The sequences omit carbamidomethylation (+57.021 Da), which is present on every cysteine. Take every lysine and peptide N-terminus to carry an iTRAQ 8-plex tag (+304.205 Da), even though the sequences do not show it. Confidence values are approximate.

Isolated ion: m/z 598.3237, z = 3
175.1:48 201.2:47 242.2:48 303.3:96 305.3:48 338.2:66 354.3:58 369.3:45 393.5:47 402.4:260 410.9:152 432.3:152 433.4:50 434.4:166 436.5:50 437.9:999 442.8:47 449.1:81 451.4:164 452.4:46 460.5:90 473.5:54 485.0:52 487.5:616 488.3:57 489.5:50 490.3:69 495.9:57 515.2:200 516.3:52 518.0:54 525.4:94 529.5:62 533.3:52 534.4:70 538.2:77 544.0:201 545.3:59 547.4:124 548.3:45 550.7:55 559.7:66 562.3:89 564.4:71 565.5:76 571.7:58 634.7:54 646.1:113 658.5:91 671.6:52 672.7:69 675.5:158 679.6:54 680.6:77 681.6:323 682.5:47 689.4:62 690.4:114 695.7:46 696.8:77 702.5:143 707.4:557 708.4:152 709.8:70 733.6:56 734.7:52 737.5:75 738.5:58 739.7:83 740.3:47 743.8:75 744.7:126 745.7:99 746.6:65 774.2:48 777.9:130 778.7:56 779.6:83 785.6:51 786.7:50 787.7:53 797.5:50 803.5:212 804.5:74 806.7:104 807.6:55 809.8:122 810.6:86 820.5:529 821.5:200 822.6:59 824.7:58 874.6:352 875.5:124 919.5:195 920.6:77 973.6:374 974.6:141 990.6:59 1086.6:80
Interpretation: ELQQAVLQM(+15.99)EQR
Confidence: firm
PTMs: oxidation on M9 | Monoisotopic mass: 1791.9456 Da | Error: +2.1 ppm | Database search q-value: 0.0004 | Neutral mass: 1791.949 Da | Residues the ladder does not order: Q8-M9
Annotated peaks:
y_1	175.1
y_2	303.3
y_3	432.3
y_5	707.4
y_6	820.5
y_6++	410.9
y_7	919.5
y_7++	460.5
y_8	990.6
y_8++	495.9
y_11++	680.6
b_1	434.4
b_2	547.4
b_3	675.5
b_4	803.5
b_5	874.6
b_5++	437.9
b_6	973.6
b_6++	487.5
b_7	1086.6
b_7++	544.0
b_9++	681.6
y_4-NH3	562.3
y_5-H2O	689.4
y_5-NH3	690.4
y_7-H2O++	451.4
b_3-NH3	658.5
y_3 isotope	433.4
b_2 isotope	548.3
y_5 isotope	708.4
b_4 isotope	804.5
y_6 isotope	821.5
b_5 isotope	875.5
y_7 isotope	920.6
b_6 isotope	974.6

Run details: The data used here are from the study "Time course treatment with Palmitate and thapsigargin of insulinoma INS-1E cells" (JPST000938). Species: Rattus rattus. Recorded for this sample: material: INS-1E insulinoma cells; strain: INS-1E. Enzyme: trypsin. Acquisition: CID on LTQ Orbitrap Velos. MS2 resolution: low (0.5 m/z tolerance).